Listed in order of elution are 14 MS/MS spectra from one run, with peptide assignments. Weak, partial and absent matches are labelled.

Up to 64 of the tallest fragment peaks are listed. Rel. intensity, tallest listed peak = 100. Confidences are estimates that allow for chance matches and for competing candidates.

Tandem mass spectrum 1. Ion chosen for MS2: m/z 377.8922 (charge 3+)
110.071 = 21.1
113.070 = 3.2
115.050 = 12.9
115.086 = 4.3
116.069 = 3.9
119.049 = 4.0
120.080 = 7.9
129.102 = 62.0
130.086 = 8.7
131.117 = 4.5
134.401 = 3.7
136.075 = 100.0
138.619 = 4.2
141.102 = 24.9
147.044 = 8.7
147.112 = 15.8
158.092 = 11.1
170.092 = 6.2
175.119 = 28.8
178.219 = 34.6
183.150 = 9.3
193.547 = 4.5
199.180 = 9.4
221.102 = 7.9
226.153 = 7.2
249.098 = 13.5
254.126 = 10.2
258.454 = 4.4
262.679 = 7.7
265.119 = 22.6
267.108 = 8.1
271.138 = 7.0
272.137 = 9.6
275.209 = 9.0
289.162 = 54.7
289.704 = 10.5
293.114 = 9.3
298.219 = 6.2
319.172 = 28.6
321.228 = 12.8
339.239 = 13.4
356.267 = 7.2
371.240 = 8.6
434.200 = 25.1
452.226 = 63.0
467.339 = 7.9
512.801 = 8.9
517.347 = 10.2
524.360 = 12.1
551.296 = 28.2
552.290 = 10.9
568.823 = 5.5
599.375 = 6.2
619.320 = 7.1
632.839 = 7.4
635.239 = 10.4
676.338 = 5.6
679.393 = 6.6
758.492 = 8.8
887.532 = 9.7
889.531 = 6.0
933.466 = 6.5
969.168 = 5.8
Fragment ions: 175.119 y1 | 289.162 y3 | 452.226 y4 | 551.296 y5 | 226.153 b2 | 339.239 b3 | 158.092 y1-NH3 | 272.137 y3-NH3 | 321.228 b3-H2O | 136.075 immonium Y
Likeliest peptide: KPLK[GG]VYGGR [very high, 98%]

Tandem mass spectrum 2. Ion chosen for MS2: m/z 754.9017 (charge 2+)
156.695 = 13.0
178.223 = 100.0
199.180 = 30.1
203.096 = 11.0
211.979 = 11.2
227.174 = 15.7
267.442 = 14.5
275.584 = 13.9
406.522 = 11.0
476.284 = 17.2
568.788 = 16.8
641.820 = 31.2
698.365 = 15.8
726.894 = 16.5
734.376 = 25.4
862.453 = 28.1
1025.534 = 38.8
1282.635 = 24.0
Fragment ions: 476.284 y3 | 734.376 y5 | 862.453 y6 | 1025.534 y7 | 1282.635 y9 | 641.820 y9++ | 698.365 y10++ | 227.174 b2 | 568.788 y8-NH3++ | 199.180 a2
Likeliest peptide: LLEQYKEESK[GG]K [high, 85%] / LLEQYKEESKK[GG] [very low, 10%]
The peaks do not settle the modification site.

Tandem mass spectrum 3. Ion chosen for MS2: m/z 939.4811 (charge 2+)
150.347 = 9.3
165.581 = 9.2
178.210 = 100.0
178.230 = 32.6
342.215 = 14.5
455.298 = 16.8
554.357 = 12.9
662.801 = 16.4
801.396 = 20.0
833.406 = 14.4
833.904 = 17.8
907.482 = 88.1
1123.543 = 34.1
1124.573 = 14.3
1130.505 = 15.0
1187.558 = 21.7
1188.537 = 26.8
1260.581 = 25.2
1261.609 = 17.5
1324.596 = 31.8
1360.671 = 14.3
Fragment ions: 1130.505 y10 | 1324.596 y12 | 662.801 y12++ | 833.406 y14++ | 455.298 b3 | 554.357 b4 | 1123.543 y11-CH4SO | 907.482 parent-CH4SO++ | 833.904 y14++ M+1
Likeliest peptide: LVK[GG]VHGGTTADM[Oxidation]IYSR [high, 90%]

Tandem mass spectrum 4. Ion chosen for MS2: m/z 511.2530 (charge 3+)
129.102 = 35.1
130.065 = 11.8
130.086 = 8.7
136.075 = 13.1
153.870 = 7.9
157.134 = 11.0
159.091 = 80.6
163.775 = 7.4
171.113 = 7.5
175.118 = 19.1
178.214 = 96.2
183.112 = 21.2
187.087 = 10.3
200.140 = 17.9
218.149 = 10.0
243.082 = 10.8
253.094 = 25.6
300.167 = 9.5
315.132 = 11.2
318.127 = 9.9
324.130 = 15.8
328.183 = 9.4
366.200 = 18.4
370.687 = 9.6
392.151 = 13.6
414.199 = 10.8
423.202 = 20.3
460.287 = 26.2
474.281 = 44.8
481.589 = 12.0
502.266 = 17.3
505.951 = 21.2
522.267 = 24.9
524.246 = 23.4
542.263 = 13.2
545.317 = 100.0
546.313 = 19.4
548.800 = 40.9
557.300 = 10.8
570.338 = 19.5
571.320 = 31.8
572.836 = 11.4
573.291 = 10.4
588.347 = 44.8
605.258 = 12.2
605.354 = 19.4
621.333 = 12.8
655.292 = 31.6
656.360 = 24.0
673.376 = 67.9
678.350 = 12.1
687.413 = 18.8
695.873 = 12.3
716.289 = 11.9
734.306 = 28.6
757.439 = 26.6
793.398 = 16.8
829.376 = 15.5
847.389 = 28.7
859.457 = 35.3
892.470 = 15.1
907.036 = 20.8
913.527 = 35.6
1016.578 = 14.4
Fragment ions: 175.118 y1 | 474.281 y3 | 545.317 y4 | 673.376 y5 | 859.457 y6 | 414.199 b4 | 542.263 b5 | 524.246 b5-H2O | 655.292 b6-H2O | 200.140 a2 | 315.132 int(ADQ) | 159.091 immonium W
Likeliest peptide: QVADQMWQAGK[GG]R [very high, 99%]
Probable co-eluting peptide: DHAVVVGVYRPPPK/3 at m/z 511.96, with 253.094 b2 | 324.130 b3 | 423.202 b4 | 522.267 b5 | 621.333 b6 | 757.439 y6 | 913.527 y8

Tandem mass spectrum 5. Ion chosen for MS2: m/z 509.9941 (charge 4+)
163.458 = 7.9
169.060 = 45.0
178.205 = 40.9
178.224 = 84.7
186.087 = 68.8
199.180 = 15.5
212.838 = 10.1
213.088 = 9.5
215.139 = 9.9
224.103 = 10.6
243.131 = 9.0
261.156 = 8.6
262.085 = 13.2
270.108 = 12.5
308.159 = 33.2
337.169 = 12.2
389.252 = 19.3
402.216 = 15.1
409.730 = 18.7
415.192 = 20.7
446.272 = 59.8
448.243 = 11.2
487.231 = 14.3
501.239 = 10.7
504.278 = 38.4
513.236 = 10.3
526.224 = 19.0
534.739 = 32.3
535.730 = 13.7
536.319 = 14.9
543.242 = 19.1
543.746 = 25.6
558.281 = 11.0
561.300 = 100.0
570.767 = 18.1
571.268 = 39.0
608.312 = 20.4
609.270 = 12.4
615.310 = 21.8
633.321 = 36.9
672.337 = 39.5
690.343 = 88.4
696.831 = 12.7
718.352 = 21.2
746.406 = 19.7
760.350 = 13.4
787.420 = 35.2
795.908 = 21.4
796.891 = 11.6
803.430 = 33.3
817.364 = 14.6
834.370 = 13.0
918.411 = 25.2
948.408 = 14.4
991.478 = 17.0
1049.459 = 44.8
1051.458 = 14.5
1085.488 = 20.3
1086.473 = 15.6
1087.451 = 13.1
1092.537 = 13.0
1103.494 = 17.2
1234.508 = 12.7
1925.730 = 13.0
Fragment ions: 389.252 y2 | 446.272 y3 | 561.300 y4 | 690.343 y5 | 803.430 y6 | 402.216 y6++ | 991.478 y8 | 1092.537 y9 | 696.831 y11++ | 795.908 y13++ | 186.087 b2 | 1103.494 b10 | 672.337 y5-H2O | 169.060 b2-NH3 | 270.108 b3-NH3 | 1085.488 b10-H2O | 1086.473 b10-NH3 | 543.242 b10-H2O++ | 262.085 int(TC[Carbamidomethyl]) | 415.192 int(DGK[GG]) | 543.746 b10-H2O++ M+1
Likeliest peptide: GQTC[Carbamidomethyl]VVHYTGMLEDGK[GG]K [high, 95%]

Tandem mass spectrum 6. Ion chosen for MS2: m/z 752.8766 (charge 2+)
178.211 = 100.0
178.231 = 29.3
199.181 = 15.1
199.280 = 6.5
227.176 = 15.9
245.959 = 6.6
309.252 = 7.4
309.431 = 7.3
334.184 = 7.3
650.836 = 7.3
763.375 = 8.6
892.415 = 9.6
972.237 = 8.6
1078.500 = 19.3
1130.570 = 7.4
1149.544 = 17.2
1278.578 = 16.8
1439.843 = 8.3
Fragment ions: 763.375 y5 | 892.415 y6 | 1078.500 y7 | 1149.544 y8 | 1278.578 y9 | 227.176 b2 | 199.181 a2
Likeliest peptide: ILEAWEMNEK[GG]K [high, 85%] / ILEAWEMNEKK[GG] [very low, 10%]
The peaks do not settle the modification site.

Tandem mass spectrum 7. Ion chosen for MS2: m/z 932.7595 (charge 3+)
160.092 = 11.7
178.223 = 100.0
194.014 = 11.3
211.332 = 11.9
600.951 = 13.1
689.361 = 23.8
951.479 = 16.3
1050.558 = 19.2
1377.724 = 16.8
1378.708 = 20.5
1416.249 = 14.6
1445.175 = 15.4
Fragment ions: 951.479 y7 | 1050.558 y8 | 1377.724 y11 | 689.361 y11++
Likeliest peptide: AMHQAQTMEGC[Carbamidomethyl]SSPMVVK[GG]FADTQK [low, 55%]

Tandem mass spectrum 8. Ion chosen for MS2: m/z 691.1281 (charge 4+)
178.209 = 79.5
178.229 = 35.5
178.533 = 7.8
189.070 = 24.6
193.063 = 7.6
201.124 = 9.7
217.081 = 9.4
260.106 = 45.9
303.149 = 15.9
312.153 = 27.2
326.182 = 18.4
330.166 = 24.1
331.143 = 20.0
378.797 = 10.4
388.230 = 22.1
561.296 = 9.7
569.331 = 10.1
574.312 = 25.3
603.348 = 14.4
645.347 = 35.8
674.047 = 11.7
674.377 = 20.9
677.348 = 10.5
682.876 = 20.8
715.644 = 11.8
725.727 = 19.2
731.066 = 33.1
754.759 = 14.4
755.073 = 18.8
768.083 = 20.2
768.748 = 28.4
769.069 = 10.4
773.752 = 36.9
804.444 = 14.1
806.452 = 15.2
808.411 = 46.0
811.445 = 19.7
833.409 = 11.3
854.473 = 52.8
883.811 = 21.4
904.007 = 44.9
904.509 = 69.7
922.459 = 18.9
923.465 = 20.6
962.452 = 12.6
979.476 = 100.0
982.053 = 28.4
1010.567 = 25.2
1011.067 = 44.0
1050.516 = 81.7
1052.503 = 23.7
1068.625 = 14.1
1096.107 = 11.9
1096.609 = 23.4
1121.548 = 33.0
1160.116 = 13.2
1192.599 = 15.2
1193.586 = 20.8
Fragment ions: 682.876 y12++ | 854.473 y14++ | 904.007 y15++ | 982.053 y17++ | 1010.567 y18++ | 674.047 y18+++ | 1096.107 y20++ | 731.066 y20+++ | 754.759 y21+++ | 1160.116 y22++ | 773.752 y22+++ | 811.445 y23+++ | 201.124 b2 | 330.166 b3 | 674.377 y12-NH3++ | 312.153 b3-H2O | 904.509 y15++ M+1 | 1011.067 y18++ M+1 | 1096.609 y20++ M+1
Likeliest peptide: ISELGAGNGGVVTK[GG]VQHRPSGLIMAR [high, 90%]
Probable co-eluting peptide: GMAAAGNYAWVNR/2 at m/z 690.83, with 189.070 b2 | 260.106 b3 | 331.143 b4 | 388.230 y3 | 574.312 y4 | 645.347 y5 | 808.411 y6 | 979.476 y8 | 1050.516 y9 | 1121.548 y10

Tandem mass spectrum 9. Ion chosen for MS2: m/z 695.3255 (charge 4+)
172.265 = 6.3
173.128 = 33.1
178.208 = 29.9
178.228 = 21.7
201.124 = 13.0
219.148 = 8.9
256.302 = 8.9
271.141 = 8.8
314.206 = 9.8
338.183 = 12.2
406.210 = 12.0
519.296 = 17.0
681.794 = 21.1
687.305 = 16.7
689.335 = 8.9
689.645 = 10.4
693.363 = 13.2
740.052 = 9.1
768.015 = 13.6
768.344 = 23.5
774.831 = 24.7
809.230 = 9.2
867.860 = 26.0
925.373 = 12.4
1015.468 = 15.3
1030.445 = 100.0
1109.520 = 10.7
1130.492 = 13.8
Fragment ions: 681.794 y11++ | 774.831 y12++ | 867.860 y14++ | 925.373 y15++ | 1030.445 y17++ | 687.305 y17+++ | 768.015 y18+++ | 201.124 b2 | 314.206 b3 | 173.128 a2 | 406.210 int(YK[GG]) | 519.296 int(IYK[GG]) | 768.344 y18+++ M+1
Likeliest peptide: SLIYK[GG]PLDGEWGTNPRDEEC[Carbamidomethyl]ER [high, 90%]

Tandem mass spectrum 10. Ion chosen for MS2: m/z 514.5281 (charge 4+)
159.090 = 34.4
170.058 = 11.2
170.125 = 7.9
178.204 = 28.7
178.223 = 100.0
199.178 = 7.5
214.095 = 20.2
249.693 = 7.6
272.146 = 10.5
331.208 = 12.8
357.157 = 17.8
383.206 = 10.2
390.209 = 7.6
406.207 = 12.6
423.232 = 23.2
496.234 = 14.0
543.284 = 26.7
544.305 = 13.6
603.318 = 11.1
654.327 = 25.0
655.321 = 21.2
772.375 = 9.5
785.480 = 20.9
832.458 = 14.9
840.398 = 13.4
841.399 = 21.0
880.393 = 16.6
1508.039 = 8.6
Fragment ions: 331.208 y3 | 543.284 y5 | 272.146 y5++
Likeliest peptide: K[GG]KPSLDDLKELMPDVGR [very low, 25%] / KKPSLDDLK[GG]ELMPDVGR [very low, 20%] / KK[GG]PSLDDLKELMPDVGR [very low, 10%]
The peaks do not settle the modification site.

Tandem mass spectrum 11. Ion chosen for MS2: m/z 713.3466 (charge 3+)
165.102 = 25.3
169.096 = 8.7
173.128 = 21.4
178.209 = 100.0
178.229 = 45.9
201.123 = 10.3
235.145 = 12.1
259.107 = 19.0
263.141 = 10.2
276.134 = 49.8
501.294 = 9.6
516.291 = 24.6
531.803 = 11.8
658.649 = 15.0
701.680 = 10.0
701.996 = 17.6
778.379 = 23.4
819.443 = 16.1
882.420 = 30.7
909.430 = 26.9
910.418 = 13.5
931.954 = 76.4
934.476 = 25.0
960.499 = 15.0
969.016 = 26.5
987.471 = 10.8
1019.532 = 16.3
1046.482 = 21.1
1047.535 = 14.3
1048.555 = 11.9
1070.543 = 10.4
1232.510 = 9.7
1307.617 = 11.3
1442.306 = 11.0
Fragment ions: 516.291 y5 | 778.379 y7 | 909.430 y8 | 1046.482 y9 | 1307.617 y11 | 882.420 y14++ | 931.954 y15++ | 276.134 b2 | 987.471 y16-NH3++ | 259.107 b2-NH3
Likeliest peptide: FQVDK[GG]VNFHMFDVGGQR [high, 90%]

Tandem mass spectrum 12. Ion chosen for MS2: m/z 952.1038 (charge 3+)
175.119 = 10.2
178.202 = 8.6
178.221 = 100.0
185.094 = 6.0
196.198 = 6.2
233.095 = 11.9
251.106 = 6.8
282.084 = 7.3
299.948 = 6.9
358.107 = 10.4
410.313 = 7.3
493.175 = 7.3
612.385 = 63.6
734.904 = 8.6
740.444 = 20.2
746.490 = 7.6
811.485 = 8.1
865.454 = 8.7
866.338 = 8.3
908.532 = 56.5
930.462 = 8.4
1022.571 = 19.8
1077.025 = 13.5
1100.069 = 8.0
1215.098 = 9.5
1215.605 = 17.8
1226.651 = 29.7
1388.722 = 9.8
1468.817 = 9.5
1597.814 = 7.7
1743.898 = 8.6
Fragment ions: 175.119 y1 | 612.385 y5 | 740.444 y6 | 811.485 y7 | 908.532 y8 | 1022.571 y9 | 1226.651 y11 | 1468.817 y12 | 734.904 y12++ | 1597.814 y13 | 358.107 b3-H2O | 233.095 a2
Likeliest peptide: EMDYETEVEMEK[GG]GFNPAQPLNIR [high, 90%]

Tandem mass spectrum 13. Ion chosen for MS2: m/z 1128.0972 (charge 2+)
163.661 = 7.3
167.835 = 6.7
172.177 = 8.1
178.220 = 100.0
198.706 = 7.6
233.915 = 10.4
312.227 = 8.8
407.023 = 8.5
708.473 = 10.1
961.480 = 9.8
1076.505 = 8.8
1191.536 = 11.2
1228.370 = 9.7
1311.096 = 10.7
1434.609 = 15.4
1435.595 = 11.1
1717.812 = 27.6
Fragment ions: 961.480 y8 | 1076.505 y9 | 1191.536 y10 | 1434.609 y12 | 1717.812 y15 | 312.227 b3
Likeliest peptide: VVLLLGLLNEDDAC[Carbamidomethyl]HASFLR [high, 90%]

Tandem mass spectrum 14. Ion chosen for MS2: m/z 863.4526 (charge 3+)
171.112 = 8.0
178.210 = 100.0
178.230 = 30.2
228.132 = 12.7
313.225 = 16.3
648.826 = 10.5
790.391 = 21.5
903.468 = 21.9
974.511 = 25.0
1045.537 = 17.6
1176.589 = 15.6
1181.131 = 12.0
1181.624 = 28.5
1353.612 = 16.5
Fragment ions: 790.391 y7 | 903.468 y8 | 974.511 y9 | 1045.537 y10 | 1176.589 y11 | 171.112 b2 | 228.132 b3
Likeliest peptide: GLGILSLK[GG]QQEMMAALTDAIQDK [high, 90%]

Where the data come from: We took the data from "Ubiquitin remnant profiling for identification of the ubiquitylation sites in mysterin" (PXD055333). The sample under study is from Homo sapiens. Conditions of this sample: strain: HEK293T; material: cells; genotype: mysterin RZ finger mutant (H4509A) overexpression; extract: K-ε-GG ubiquitin remnant peptide enrichment. Digestion of the proteins employed trypsin. Mass spectrometer: Orbitrap Fusion Lumos. Fragmentation method: HCD.